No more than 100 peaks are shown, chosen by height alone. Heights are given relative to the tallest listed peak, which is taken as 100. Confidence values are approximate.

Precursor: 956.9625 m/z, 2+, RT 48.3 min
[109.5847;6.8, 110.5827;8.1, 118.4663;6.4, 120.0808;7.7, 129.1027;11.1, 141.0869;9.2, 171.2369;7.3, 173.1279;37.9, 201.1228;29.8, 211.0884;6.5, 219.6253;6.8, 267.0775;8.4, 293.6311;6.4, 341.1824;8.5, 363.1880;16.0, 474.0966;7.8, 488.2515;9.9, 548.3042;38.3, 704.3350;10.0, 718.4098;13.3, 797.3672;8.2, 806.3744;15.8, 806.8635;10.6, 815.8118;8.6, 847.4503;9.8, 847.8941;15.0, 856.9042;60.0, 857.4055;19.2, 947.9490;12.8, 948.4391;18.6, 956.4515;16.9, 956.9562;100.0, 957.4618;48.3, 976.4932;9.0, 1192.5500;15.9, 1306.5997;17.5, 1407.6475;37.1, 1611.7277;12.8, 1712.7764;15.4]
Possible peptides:
1) TVTGFTNSEEEAVGKTDK | 99%
Modifications: none | Molecular formula: C80H129N21O33 | Precursor mass error: +2.2 ppm | Backbone bonds with an ion: 10 of 17 | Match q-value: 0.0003 | Neutral mass: 1911.910 Da
Matched peaks: 363.1880 (y3), 548.3042 (y5), 718.4098 (y7), 847.4503 (y8), 976.4932 (y9), 1192.5500 (y11), 1306.5997 (y12), 1407.6475 (y13), 704.3350 (y13^2+), 1611.7277 (y15), 806.3744 (y15^2+), 1712.7764 (y16), 856.9042 (y16^2+), 201.1228 (b2), 129.1027 (y1-H2O), 797.3672 (y15-H2O^2+), 847.8941 (y16-H2O^2+), 341.1824 (b4-H2O), 488.2515 (b5-H2O), 173.1279 (a2), 947.9490 (parent-H2O^2+), 948.4391 (parent-NH3^2+), 956.9562 (parent^2+), 120.0808 (immonium F), 857.4055 (y16^2+ isotope), 957.4618 (parent^2+ isotope)

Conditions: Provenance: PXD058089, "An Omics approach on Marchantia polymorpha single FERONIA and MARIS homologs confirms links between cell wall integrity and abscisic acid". Sample from Marchantia polymorpha. Recorded for this sample: run type: fraction series; material: thallus with rhizoids; pooled conditions: Tak-1, Tak-2, Mpfer-1, Mpmri-1; extract: strong cation exchange fractionation; fraction: SCX fraction 6. Enzyme used for proteolysis: trypsin. The fragmentation method was HCD, and the measurements were made on Q Exactive Plus.